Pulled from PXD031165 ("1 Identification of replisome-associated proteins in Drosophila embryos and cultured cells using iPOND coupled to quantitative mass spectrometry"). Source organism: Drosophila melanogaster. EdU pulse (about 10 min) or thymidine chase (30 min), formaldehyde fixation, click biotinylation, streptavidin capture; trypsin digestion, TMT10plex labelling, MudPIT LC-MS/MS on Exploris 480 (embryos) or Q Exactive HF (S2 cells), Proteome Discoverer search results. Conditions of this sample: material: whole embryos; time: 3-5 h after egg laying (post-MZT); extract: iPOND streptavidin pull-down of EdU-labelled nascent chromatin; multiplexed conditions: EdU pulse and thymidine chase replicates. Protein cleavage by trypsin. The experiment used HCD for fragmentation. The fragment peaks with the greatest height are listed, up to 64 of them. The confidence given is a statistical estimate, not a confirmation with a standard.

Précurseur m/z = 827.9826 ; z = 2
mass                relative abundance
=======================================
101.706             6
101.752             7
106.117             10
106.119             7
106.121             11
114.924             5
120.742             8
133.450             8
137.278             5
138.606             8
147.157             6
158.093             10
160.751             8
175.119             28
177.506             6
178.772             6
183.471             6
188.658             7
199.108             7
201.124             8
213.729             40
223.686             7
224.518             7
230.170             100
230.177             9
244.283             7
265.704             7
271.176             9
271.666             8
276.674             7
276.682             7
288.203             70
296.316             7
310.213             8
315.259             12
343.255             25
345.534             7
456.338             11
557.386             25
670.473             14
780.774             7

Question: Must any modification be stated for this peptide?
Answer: Yes, modified as follows: a TMT 6/10/11-plex tag on the N-terminus.

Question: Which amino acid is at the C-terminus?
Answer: Arginine [R].

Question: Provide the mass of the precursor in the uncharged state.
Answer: Applying (m/z − 1.00728) × 2 yields 1653.951 Da.

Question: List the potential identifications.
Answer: (tmt)-ILTLLENPEDLR 99%

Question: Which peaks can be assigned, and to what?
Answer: {"y1-NH3": 158.093, "y1": 175.119, "whole tag": 230.170, "y2-NH3": 271.176, "y2": 288.203, "a1": 315.259, "b1": 343.255, "b2": 456.338, "b3": 557.386, "b4": 670.473}

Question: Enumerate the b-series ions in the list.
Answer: b1, b2, b3 and b4.